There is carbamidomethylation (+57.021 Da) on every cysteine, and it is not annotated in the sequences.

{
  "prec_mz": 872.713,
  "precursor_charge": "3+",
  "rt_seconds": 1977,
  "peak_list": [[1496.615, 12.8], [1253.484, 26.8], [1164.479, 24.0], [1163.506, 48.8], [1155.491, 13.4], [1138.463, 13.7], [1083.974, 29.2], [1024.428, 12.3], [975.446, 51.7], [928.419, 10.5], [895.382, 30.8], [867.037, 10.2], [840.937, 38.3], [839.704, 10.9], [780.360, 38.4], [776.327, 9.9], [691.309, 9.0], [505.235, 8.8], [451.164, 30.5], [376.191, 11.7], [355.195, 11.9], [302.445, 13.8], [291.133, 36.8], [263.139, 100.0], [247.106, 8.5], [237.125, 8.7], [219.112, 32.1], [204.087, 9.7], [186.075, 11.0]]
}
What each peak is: y3 +SNR 376.191; y4 +E 505.235; y6 +FQ 780.360; y7 +D 895.382; y8 +E 1024.428; y9 +N 1138.463; y10 +D 1253.484; y11++ +K 691.309; y12 +D 1496.615; y16++ 975.446; y19++ +CSE 1163.506; b2 +[+26.0157]-TY 291.133; b3 +C 451.164; b19++ 1164.479; b19-H2O++ 1155.491; a2 263.139; precursor-NH3+++ 867.037; internal PEK 355.195
Potential peptides:
1. [+26.0157]-TYCSEPEKVDKDNEDFQESNR: fairly high
Bond coverage: 13 of 20
From protein: Ceruloplasmin (CP, P00450)
Organism: Homo sapiens
Observed mass: 2615.117 Da
Stretches of unproven order: T1-Y2, S4-E5, P6-V9, F16-Q17, N20-R21

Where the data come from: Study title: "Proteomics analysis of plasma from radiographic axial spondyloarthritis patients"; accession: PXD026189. The specimen is from Homo sapiens. Sample conditions: material: depleted plasma; treatment: adalimumab; clinical group: axial spondyloarthritis, non-responder. Enzyme: trypsin. Instrument | Q Exactive HF.